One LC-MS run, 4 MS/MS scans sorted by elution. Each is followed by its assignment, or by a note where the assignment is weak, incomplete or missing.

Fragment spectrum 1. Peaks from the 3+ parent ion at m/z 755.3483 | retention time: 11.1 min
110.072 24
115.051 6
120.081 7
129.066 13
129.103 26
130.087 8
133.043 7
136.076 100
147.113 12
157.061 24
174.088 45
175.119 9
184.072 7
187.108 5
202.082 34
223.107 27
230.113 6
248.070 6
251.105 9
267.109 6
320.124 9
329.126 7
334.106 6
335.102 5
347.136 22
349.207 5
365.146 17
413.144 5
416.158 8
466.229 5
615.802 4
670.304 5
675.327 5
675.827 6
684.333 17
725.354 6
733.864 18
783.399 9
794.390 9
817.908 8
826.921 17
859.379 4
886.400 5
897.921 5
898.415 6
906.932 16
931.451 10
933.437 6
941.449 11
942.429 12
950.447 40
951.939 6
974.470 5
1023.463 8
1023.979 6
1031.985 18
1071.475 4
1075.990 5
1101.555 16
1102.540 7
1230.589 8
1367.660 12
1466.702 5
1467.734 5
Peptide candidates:
1. NSYSC[+57.0215]SVVHEGLHNHH[+57.0215]TTK (35%)
2. NSYSC[+57.0215]SVVHEGLHNH[+57.0215]HTTK (35%)
3. other (30%)
Ion assignments for the first candidate: 147.113 [y1]; 349.207 [y3]; 794.390 [y6]; 931.451 [y7]; 466.229 [y7^2]; 1101.555 [y9]; 1230.589 [y10]; 615.802 [y10^2]; 1367.660 [y11]; 684.333 [y11^2]; 733.864 [y12^2]; 783.399 [y13^2]; 826.921 [y14^2]; 906.932 [y15^2]; 950.447 [y16^2]; 1031.985 [y17^2]; 202.082 [b2]; 365.146 [b3]; 129.103 [y1-18]; 130.087 [y1-17]; 675.327 [y11-18^2]; 675.827 [y11-17^2]; 725.354 [y12-17^2]; 817.908 [y14-18^2]; 897.921 [y15-18^2]; 898.415 [y15-17^2]; 941.449 [y16-18^2]; 1023.463 [y17-17^2]; 184.072 [b2-18]; 347.136 [b3-18]; 174.088 [a2]; 187.108 [internal SV]; 223.107 [internal SY-28]; 248.070 [internal SC[+57.0215]]; 251.105 [internal SY]; 267.109 [internal HE]; 335.102 [internal SC[+57.0215]S]; 110.072 [immonium H]; 133.043 [immonium C(cam)]; 136.076 [immonium Y]

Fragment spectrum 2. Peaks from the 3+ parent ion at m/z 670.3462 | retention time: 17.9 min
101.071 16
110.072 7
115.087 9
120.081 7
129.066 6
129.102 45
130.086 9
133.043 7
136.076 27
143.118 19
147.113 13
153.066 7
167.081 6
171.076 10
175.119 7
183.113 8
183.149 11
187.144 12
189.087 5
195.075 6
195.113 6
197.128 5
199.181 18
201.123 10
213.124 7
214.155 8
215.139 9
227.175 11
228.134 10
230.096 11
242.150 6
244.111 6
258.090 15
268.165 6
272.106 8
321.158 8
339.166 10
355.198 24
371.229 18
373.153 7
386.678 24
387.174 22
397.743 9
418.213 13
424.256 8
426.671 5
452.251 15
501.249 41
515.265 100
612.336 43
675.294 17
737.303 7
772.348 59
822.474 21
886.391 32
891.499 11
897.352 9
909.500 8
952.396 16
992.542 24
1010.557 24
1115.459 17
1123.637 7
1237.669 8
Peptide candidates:
1. KLEPSGPISTINPC[+57.0215]PPC[+71.0371]K (90%)
Ion assignments: 147.113 [y1]; 321.158 [y2]; 418.213 [y3]; 515.265 [y4]; 675.294 [y5]; 772.348 [y6]; 386.678 [y6^2]; 886.391 [y7]; 371.229 [b3]; 612.336 [b6]; 355.198 [b7^2]; 822.474 [b8]; 909.500 [b9]; 1010.557 [b10]; 1123.637 [b11]; 1237.669 [b12]; 129.102 [y1-18]; 130.086 [y1-17]; 891.499 [b9-18]; 992.542 [b10-18]; 171.076 [internal ST-18]; 183.113 [internal IS-18]; 187.144 [internal TI-28]; 189.087 [internal ST]; 195.113 [internal PP]; 197.128 [internal TI-18]; 201.123 [internal IS]; 215.139 [internal TI]; 228.134 [internal IN]; 230.096 [internal PC[+57.0215]-28]; 244.111 [internal PC[+71.0371]-28]; 258.090 [internal PC[+57.0215]]; 268.165 [internal GPI]; 272.106 [internal PC[+71.0371]]; 339.166 [internal PSGP]; 452.251 [internal PSGPI]; 133.043 [immonium C(cam)]

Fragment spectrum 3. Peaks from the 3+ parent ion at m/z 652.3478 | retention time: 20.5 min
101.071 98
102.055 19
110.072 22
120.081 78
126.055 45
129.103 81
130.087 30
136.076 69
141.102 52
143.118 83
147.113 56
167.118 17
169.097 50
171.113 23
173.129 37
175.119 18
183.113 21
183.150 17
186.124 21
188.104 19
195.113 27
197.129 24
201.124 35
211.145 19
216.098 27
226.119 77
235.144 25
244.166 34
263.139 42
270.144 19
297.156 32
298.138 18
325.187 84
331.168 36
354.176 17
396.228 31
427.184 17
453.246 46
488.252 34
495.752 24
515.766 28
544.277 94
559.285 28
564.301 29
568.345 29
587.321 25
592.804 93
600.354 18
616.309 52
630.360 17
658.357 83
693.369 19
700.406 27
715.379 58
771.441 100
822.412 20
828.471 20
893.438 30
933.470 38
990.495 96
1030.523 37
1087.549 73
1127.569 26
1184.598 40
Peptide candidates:
1. APQVYVLPPPAEE[+57.0215]MTKK (30%)
2. APQVYVLPPPAEEM[+57.0215]TKK (20%)
3. APQVYVLPPPAEEMTK[+57.0215]K (20%)
4. other (30%)
Ion assignments for the first candidate: 147.113 [y1]; 693.369 [y5]; 822.412 [y6]; 893.438 [y7]; 990.495 [y8]; 495.752 [y8^2]; 1087.549 [y9]; 544.277 [y9^2]; 1184.598 [y10]; 592.804 [y10^2]; 169.097 [b2]; 297.156 [b3]; 396.228 [b4]; 559.285 [b5]; 658.357 [b6]; 771.441 [b7]; 129.103 [y1-18]; 130.087 [y1-17]; 141.102 [a2]; 630.360 [a6]; 298.138 [internal PAE]; 325.187 [internal PQV]; 488.252 [internal PQVY]; 587.321 [internal PQVYV]; 700.406 [internal PQVYVL]; 101.071 [immonium Q]; 102.055 [immonium E]; 136.076 [immonium Y]

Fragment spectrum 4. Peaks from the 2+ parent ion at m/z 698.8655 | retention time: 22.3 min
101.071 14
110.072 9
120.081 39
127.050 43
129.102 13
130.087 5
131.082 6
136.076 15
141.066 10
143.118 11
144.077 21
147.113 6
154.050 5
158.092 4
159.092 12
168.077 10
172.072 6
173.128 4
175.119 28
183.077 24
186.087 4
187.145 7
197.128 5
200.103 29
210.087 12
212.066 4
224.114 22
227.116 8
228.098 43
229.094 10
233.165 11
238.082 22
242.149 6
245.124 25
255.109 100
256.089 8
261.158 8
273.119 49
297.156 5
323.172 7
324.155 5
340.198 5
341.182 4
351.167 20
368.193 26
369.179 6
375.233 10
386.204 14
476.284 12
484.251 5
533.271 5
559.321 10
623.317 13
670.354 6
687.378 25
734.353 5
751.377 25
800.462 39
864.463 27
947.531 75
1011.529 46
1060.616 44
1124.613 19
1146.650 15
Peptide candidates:
1. [+57.0215]-NTLFLQM[+15.9949]TSLR (85%)
2. other (15%)
Ion assignments: 175.119 [y1]; 375.233 [y3]; 476.284 [y4]; 623.317 [y5]; 751.377 [y6]; 864.463 [y7]; 1011.529 [y8]; 1124.613 [y9]; 172.072 [b1]; 273.119 [b2]; 386.204 [b3]; 533.271 [b4]; 158.092 [y1-17]; 559.321 [y5-64]; 687.378 [y6-64]; 734.353 [y6-17]; 800.462 [y7-64]; 947.531 [y8-64]; 1060.616 [y9-64]; 255.109 [b2-18]; 368.193 [b3-18]; 369.179 [b3-17]; 144.077 [a1]; 245.124 [a2]; 233.165 [internal LF-28]; 242.149 [internal LQ]; 261.158 [internal LF]; 101.071 [immonium Q]; 120.081 [immonium F]

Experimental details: The peptides come from proteins digested with trypsin. The spectra come from Q Exactive HF, and fragmentation was by HCD.